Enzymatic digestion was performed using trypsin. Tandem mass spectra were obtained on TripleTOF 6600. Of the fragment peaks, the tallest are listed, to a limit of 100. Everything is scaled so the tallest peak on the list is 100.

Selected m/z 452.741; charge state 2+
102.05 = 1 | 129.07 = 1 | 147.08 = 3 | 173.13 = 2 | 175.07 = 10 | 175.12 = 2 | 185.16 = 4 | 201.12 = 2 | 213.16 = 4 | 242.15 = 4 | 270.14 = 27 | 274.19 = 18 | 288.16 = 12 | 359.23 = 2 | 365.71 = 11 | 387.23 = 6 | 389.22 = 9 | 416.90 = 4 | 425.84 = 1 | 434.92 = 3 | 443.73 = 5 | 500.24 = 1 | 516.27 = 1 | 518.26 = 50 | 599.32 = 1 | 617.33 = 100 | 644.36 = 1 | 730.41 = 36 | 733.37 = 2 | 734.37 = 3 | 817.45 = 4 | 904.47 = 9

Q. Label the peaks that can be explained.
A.
mz,ion
102.05,immonium E
147.08,a2
173.13,int. SI-CO
175.07,b2
175.12,y1
185.16,int. IV-CO
201.12,int. SI
213.16,int. IV
270.14,b3-H2O
274.19,y2
288.16,b3
359.23,a4
365.71,y6++
387.23,b4
389.22,y3
443.73,p-H2O++
516.27,b5
518.26,y4
617.33,y5
730.41,y6
817.45,y7
904.47,p

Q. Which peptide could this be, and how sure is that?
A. SSIVEDVR
Certainty: 99%